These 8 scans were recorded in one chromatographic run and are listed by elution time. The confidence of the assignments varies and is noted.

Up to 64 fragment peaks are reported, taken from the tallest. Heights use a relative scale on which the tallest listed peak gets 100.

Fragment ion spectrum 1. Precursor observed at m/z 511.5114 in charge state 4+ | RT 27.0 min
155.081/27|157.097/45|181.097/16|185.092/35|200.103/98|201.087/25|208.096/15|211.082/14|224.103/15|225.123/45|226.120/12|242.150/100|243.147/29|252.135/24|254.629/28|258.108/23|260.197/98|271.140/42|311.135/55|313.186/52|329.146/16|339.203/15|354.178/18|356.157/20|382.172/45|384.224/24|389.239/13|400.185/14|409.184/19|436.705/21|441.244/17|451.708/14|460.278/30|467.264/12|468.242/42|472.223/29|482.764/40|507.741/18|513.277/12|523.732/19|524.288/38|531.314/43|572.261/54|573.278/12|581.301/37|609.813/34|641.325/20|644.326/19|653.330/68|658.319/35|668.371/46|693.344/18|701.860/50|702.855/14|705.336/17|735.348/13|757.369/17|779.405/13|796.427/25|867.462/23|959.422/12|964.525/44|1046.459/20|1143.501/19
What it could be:
* LQAAGAEPSGNT(-h2o)PAQHAAEIK | probable, 90%
Formula: C87H139N27O30 | Mass error: -0.8 ppm | Intensity explained: 68% | Protein: Extra-cytoplasmic Solute Receptor protein (bug, Q1LR19) | Protein's organism: Cupriavidus metallidurans
Peak identities: y2 = 260.197; y3 = 389.239; y4 = 460.278; y5 = 531.314; y6 = 668.371; y7 = 796.427; y8 = 867.462; y9 = 964.525; y9++ = 482.764; y10++ = 524.288; y11++ = 581.301; y12++ = 609.813; y13++ = 653.330; y14++ = 701.860; y14+++ = 468.242; b2 = 242.150; b3 = 313.186; b4 = 384.224; b5 = 441.244; b7 = 641.325; y7-NH3 = 779.405; y13-H2O++ = 644.326; y14-NH3++ = 693.344; y15-H2O++ = 757.369; b2-NH3 = 225.123; PS-CO internal = 157.097; T(-h2o)P internal = 181.097; PS internal = 185.092; QA internal = 200.103; AE internal = 201.087; T(-h2o)PA internal = 252.135; GAE internal = 258.108; QAA internal = 271.140; AGAE internal = 329.146; PSGN internal = 356.157; HAAE internal = 409.184

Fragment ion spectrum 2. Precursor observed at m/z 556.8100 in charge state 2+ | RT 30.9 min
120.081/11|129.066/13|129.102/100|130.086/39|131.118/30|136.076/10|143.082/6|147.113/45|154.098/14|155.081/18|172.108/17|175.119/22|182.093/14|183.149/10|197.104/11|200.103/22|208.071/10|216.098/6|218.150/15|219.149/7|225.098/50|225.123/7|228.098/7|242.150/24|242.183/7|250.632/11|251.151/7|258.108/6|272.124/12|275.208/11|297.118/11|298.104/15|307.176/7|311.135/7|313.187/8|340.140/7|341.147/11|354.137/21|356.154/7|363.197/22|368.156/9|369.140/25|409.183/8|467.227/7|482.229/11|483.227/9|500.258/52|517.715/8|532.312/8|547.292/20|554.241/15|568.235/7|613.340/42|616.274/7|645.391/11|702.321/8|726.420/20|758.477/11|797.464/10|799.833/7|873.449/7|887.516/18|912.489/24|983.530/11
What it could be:
* SHEIISQGLK via the M+1 peak | confident, 99%
Formula: C48H82N14O16 | Intensity explained: 31% | Protein: Glutamate synthase [NADPH] large chain (gltB, Q1LI91) | Protein's organism: Cupriavidus metallidurans
Peak identities: y1 = 147.113; y5 = 532.312; y6 = 645.391; y7 = 758.477; y8 = 887.516; b2 = 225.098; b3 = 354.137; b4 = 467.227; y1-H2O = 129.102; y1-NH3 = 130.086; a2 = 197.104

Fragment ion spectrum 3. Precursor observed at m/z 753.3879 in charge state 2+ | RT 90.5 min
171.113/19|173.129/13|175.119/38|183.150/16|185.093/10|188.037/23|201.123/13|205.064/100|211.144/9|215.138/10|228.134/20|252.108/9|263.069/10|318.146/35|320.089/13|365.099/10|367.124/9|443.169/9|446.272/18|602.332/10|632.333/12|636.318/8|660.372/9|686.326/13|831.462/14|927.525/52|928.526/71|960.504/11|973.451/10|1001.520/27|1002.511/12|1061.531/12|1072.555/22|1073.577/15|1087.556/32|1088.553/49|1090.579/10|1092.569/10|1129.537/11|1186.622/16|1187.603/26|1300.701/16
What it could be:
* GM(ox)IVC(cam)PGLVDLSAR via the M+2 peak | confident, 99%
Formula: C63H110N18O20S2 | Intensity explained: 49% | Protein: Dihydroorotase (DHOase) (pyrX, Q1LJR4) | Protein's organism: Cupriavidus metallidurans
Peak identities: y1 = 175.119; y4 = 446.272; y6 = 660.372; y9 = 927.525; y10 = 1087.556; y11 = 1186.622; b2 = 205.064; b3 = 318.146; y9 iso1 = 928.526; y10 iso1 = 1088.553

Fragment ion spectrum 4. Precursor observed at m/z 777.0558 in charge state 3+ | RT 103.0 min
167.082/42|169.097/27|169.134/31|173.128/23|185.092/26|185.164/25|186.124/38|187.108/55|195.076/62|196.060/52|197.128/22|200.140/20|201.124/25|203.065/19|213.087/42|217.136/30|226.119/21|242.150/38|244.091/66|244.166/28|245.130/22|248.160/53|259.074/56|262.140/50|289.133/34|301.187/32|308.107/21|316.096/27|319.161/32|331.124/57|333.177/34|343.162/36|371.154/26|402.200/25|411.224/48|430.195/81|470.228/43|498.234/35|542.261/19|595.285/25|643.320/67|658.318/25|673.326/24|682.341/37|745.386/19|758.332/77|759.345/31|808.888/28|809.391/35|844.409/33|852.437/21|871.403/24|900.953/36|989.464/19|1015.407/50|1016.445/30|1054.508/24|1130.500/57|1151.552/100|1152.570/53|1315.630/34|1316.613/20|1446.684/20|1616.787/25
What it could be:
* VSDQVIAGLMK(cm)DGSINTMYTK | likely, 65%
Peak identities: y2 = 248.160; y3 = 411.224; y4 = 542.261; y5 = 643.320; y11++ = 658.318; y12 = 1446.684; y14 = 1616.787; y14++ = 808.888; y15++ = 844.409; y16++ = 900.953; b2 = 187.108; b4 = 430.195; b12 = 1315.630; y7-H2O = 852.437; y8-H2O++ = 470.228; b2-H2O = 169.097; a4 = 402.200; IAG internal = 242.150; SDQ internal = 331.124; DQV internal = 343.162; y14++ iso1 = 809.391

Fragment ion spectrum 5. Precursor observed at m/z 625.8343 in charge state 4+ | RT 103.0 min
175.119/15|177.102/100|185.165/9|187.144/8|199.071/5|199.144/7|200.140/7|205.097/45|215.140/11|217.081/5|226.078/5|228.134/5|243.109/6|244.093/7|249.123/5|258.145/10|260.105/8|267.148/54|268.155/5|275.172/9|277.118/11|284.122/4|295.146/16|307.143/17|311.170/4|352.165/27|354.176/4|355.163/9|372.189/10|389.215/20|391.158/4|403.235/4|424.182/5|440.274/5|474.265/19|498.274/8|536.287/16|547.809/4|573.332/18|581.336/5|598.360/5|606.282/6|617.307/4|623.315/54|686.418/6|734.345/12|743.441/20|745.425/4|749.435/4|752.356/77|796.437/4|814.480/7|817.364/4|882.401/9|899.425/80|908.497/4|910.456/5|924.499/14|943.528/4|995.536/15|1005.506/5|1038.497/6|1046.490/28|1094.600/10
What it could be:
* VVLTNAYSASASEIVAGALQDHKR | probable, 90%
Formula: C108H178N32O36 | Mass error: -0.0 ppm | Intensity explained: 10% | Protein: C-terminal processing peptidase (ctpA, Q1LRU0) | Protein's organism: Cupriavidus metallidurans
Peak identities: y1 = 175.119; y3 = 440.274; y6 = 796.437; y8 = 924.499; y9 = 995.536; y9++ = 498.274; y10 = 1094.600; y10++ = 547.809; y11+++ = 403.235; b2 = 199.144; b6 = 598.360; b6-NH3 = 581.336

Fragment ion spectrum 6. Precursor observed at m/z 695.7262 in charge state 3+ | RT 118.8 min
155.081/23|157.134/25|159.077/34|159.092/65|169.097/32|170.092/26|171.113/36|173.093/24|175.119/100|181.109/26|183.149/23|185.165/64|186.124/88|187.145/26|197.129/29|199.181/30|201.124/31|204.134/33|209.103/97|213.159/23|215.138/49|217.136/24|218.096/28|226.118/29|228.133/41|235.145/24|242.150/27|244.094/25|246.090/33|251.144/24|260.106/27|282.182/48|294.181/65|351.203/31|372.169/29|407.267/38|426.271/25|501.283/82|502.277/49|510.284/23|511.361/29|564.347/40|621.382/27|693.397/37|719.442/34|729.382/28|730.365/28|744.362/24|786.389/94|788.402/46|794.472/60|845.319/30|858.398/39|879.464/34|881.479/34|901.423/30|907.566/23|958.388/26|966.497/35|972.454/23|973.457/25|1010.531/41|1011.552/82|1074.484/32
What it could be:
* LVK(cam)LPDAISDEQAAAVIFK | unlikely, 35%
Peak identities: y2 = 294.181; y3 = 407.267; y3++ = 204.134; y7 = 719.442; b2 = 213.159; b4 = 511.361; b7 = 794.472; b8 = 907.566; y14-H2O++ = 730.365; a2 = 185.165

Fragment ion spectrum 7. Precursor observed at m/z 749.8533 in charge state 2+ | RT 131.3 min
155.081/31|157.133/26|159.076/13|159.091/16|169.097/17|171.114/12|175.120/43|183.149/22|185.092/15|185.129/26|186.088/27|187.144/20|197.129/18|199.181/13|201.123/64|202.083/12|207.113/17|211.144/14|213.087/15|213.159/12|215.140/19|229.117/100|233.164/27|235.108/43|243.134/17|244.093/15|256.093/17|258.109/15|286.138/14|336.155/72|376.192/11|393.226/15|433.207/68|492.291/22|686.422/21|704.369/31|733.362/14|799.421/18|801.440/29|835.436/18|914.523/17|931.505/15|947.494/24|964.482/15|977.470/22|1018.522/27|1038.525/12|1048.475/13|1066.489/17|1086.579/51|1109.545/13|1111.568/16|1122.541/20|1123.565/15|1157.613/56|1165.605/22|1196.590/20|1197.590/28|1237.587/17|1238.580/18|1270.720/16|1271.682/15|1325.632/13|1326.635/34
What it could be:
* LDFTFHFSAPPGY | likely, 70%
Peak identities: y3 = 336.155; y4 = 433.207; b2 = 229.117; b9 = 1066.489; b9-H2O = 1048.475; a2 = 201.123

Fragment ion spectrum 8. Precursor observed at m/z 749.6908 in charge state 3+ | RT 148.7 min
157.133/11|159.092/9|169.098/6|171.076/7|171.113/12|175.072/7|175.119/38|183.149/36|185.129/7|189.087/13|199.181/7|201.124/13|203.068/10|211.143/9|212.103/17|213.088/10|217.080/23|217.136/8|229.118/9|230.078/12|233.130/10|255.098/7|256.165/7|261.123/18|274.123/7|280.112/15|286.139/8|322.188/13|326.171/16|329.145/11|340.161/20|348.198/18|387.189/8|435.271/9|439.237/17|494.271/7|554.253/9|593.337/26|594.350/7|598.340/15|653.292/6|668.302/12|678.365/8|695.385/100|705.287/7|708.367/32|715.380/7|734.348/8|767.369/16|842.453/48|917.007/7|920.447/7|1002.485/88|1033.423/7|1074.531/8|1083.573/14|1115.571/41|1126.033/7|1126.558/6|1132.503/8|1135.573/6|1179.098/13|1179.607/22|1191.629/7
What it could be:
* SDYPNQVN(deam)NVLC(cam)FPYIFR | possible, 55%
* SDYPNQVNN(deam)VLC(cam)FPYIFR | possible, 40%
Localization is not certain.
Protein: NADP-dependent fused malic enzyme oxidoreductase phosphotransacetylase (maeB, Q1LQ12) | Protein's organism: Cupriavidus metallidurans
Peak identities under the best match: y1 = 175.119; y2 = 322.188; y3 = 435.271; y4 = 598.340; y5 = 695.385; y5++ = 348.198; y6 = 842.453; y7 = 1002.485; y8 = 1115.571; b2 = 203.068; b6 = 705.287; b9 = 1033.423; b10 = 1132.503; y5-NH3 = 678.365; a2 = 175.072; PN internal = 212.103; N(deam)N internal = 230.078; YP-CO internal = 233.130; YP internal = 261.123; LC(cam) internal = 274.123; VN(deam)N internal = 329.145; PNQ internal = 340.161; PNQVN(deam)N internal = 668.302

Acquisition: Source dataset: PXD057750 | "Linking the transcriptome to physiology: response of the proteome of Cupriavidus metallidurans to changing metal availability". In terms of species, the sample is from Cupriavidus metallidurans CH34. Sample details: medium: Tris-buffered mineral salt medium with sodium gluconate. The sample was digested using trypsin. Fragmentation by HCD; spectra measured on Orbitrap Exploris 480.